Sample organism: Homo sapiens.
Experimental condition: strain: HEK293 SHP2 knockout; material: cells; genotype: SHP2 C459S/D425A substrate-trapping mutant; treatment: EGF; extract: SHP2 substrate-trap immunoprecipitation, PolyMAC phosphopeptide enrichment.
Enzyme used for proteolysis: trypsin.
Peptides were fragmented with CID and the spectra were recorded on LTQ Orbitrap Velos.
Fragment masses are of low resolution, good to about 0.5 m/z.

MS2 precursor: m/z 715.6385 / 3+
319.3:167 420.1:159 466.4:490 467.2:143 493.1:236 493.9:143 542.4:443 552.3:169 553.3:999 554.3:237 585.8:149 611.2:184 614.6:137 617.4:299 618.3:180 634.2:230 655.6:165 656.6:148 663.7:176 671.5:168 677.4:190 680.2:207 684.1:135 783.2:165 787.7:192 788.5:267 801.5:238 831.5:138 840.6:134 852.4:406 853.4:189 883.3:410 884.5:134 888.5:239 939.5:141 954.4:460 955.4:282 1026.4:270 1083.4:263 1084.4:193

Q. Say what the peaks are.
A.
319.3	y3
466.4	y4
553.3	y5
801.5	y7
888.5	y8
883.3	b8
954.4	b9
1083.4	b10
542.4	b10²⁺
585.8	b11²⁺
840.6	b16²⁺
617.4	b6-H3PO4
831.5	b16-H2O²⁺
467.2	y4 M+1
554.3	y5 M+1
884.5	b8 M+1
955.4	b9 M+1
1084.4	b10 M+1

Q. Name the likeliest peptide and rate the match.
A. [Gln->pyro-Glu]-QAHDLS[Phospho]PAAESSSTFSFSGR
Est. probability: 95%